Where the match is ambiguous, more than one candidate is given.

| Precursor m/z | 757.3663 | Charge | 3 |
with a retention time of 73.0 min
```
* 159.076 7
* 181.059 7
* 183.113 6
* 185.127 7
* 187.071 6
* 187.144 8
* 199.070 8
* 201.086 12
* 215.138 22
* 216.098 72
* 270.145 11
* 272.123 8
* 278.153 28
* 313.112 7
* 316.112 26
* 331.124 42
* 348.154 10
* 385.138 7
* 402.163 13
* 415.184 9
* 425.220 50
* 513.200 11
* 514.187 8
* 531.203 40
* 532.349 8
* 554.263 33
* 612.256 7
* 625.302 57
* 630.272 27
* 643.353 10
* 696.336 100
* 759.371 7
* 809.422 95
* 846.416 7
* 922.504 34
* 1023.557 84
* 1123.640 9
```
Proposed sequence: SQDAEVGDGTTSVTLLAAEFMK
How sure: 99%
Chemical formula: C96H156N24O37S
Theoretical neutral mass: 2269.0784 Da
Precursor error: -0.6 ppm
Bond coverage: 13 of 21
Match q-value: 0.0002
Precursor neutral mass: 2269.077 Da
Order not shown by the fragments: S1-Q2, G7-V13, M21-K22
Annotated peaks: [(159.08, "GT internal"), (185.13, "LA internal"), (187.07, "DA internal"), (187.14, "TL-CO internal"), (199.07, "b2-NH3"), (201.09, "AE internal"), (215.14, "TL internal"), (216.10, "b2"), (272.12, "VGD internal"), (278.15, "y2"), (313.11, "b3-H2O"), (316.11, "DAE internal"), (331.12, "b3"), (348.15, "AEF internal"), (385.14, "b4-NH3"), (402.16, "b4"), (415.18, "DAEV internal"), (425.22, "y3"), (531.20, "b5"), (554.26, "y4"), (612.26, "b6-H2O"), (625.30, "y5"), (630.27, "b6"), (696.34, "y6"), (809.42, "y7"), (922.50, "y8"), (1023.56, "y9")]

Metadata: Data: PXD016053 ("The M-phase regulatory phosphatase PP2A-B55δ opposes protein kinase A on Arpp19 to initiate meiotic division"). The sample is from Xenopus laevis. Proteins were digested with trypsin. The experiment used Q Exactive Plus as its mass spectrometer.